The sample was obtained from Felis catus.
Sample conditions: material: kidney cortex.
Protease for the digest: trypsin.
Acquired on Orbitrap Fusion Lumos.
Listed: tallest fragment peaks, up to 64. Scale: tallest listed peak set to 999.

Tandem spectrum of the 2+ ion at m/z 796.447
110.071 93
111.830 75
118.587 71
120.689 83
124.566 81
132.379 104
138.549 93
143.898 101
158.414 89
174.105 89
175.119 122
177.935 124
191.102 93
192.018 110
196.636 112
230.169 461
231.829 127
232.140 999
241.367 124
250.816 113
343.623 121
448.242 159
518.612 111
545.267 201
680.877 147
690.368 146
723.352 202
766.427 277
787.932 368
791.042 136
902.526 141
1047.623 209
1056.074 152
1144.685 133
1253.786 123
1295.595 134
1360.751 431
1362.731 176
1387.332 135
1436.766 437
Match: (tmt)-SMLEK(tmt)PTDGR
Est. probability: 0.99
Mods: a TMT 6/10/11-plex tag on the N-terminus and a TMT 6/10/11-plex tag on K5 | Molecular formula: C62[13C]8H120N16[15N]2O21S | Calculated monoisotopic mass: 1590.8805 Da | Backbone bonds with an ion: 6 of 9 | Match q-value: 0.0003 | Protein: Angiotensin-converting enzyme (ACE, A0ABI7Z7Y4) | Species: Felis catus | Neutral mass: 1590.879 Da
Assignments:
175.119: y1
232.140: y2
545.267: y5
902.526: y6
448.242: b2
690.368: b4
1047.623: b5
1144.685: b6
1360.751: b8
680.877: b8^2+
787.932: precursor-17^2+
230.169: tag ion